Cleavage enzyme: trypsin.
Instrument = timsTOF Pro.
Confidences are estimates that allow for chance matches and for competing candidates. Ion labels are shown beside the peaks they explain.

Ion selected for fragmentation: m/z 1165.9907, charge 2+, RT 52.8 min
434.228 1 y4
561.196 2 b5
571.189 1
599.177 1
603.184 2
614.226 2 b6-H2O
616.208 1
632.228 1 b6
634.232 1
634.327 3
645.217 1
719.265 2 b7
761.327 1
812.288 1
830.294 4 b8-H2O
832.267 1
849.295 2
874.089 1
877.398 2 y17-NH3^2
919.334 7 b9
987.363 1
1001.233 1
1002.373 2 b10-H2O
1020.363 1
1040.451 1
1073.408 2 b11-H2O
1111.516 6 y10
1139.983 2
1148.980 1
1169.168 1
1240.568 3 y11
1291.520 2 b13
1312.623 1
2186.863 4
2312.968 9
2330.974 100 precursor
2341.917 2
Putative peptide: EMANDASEATAEAYNETVEGTK
Confidence: 0.90
PTMs: none | Elemental formula: C94H147N25O42S | Theoretical neutral mass: 2329.9856 Da | Mass error: -8.0 ppm | Backbone bonds with an ion: 8 of 21 | Precursor neutral mass: 2329.967 Da | Order not fixed by the main ion series: E1-D5, E8-A9, T10-A11, Y14-V18, E19-K22